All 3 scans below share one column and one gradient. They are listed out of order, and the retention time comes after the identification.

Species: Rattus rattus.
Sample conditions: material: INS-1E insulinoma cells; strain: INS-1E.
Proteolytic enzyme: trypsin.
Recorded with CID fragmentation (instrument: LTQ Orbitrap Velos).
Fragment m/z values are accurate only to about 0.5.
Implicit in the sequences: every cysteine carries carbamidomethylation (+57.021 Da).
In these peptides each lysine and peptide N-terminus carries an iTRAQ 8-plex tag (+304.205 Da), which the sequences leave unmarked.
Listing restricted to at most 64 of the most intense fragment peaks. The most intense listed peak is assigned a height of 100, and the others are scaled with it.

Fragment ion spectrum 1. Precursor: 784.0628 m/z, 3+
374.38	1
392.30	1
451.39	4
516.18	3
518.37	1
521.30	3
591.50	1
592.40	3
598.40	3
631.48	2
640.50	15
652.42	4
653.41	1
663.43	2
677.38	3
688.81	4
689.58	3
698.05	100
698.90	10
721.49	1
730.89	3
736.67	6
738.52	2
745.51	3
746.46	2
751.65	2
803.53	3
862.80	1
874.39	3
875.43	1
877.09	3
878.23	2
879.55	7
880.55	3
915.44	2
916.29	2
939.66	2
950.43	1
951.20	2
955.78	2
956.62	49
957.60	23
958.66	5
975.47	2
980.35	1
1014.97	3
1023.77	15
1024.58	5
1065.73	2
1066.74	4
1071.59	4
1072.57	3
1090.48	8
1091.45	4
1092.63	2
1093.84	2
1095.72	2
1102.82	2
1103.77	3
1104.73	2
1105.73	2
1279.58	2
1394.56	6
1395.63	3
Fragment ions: 392.30 b1, 451.39 y1, 521.30 b2, 592.40 b3, 598.40 y2, 640.50 b9(2+), 663.43 b4, 688.81 b10-18(2+), 698.05 b10(2+), 745.51 y3, 803.53 b12(2+), 877.09 b13(2+), 879.55 b6, 880.55 b6 13C, 956.62 y5, 957.60 y5 13C, 1071.59 y6, 1072.57 y6 13C, 1279.58 b9, 1394.56 b10, 1395.63 b10 13C
Interpretation: SEAATDREDDPNFFK (99%)
Retention time: 50.0 min

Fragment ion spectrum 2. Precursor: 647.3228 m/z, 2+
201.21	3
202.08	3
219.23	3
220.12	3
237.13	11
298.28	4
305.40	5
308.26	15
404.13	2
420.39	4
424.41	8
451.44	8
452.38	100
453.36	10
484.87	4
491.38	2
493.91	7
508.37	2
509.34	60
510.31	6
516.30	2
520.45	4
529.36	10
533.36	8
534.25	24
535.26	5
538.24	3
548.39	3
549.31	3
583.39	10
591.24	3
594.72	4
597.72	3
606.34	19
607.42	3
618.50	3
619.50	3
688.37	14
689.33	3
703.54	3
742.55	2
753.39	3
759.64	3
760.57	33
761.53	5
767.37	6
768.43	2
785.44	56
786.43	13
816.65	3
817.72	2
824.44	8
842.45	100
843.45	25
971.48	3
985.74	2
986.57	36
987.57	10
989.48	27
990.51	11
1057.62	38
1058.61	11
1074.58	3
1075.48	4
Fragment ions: 219.23 y1-18, 220.12 y1-17, 237.13 y1, 308.26 y2, 424.41 a1, 452.38 b1, 453.36 b1 13C, 491.38 b2-18, 509.34 b2, 510.31 b2 13C, 516.30 y4-18, 534.25 y4, 535.26 y4 13C, 591.24 y5, 606.34 b3, 607.42 b3 13C, 688.37 y6, 689.33 y6 13C, 703.54 b4, 742.55 b5-18, 760.57 b5, 761.53 b5 13C, 767.37 y7-18, 768.43 y7-18 13C, 785.44 y7, 786.43 y7 13C, 824.44 y8-18, 842.45 y8, 843.45 y8 13C, 986.57 b7, 987.57 b7 13C, 1057.62 b8, 1058.61 b8 13C
Interpretation: FGPPGPEAW(diox) (90%)
Retention time: 66.1 min

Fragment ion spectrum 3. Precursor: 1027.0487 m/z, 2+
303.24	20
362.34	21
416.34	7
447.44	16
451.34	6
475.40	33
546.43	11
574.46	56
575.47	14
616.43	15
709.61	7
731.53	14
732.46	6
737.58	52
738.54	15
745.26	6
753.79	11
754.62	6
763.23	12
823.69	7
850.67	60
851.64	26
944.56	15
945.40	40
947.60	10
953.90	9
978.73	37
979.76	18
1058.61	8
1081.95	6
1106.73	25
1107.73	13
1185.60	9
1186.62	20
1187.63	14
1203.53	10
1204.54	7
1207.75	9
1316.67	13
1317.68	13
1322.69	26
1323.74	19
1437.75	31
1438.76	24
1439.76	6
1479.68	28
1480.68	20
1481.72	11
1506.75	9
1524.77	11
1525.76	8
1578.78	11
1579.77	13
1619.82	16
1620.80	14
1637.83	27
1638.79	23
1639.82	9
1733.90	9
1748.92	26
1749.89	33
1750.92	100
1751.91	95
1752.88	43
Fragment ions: 303.24 y2, 362.34 b1, 416.34 y3, 447.44 a2, 475.40 b2, 546.43 a3, 574.46 b3, 575.47 b3 13C, 616.43 y5, 709.61 a4, 731.53 y6, 732.46 y6 13C, 737.58 b4, 738.54 b4 13C, 850.67 b5, 851.64 b5 13C, 944.56 b14(2+), 947.60 y8, 978.73 b6, 979.76 b6 13C, 1058.61 y9-17, 1106.73 b7, 1107.73 b7 13C, 1185.60 y10-18, 1186.62 y10-17, 1187.63 y10-17 13C, 1203.53 y10, 1204.54 y10 13C, 1207.75 b8, 1316.67 y11, 1322.69 b9, 1323.74 b9 13C, 1437.75 b10, 1438.76 b10 13C, 1479.68 y12, 1480.68 y12 13C, 1506.75 b11-18, 1524.77 b11, 1525.76 b11 13C, 1578.78 y13, 1579.77 y13 13C, 1619.82 b12-18, 1620.80 b12-18 13C, 1637.83 b12, 1638.79 b12 13C, 1733.90 b13-17, 1750.92 b13, 1751.91 b13 13C
Interpretation: GLVYIQQTDDSLIHF (99%)
Retention time: 81.6 min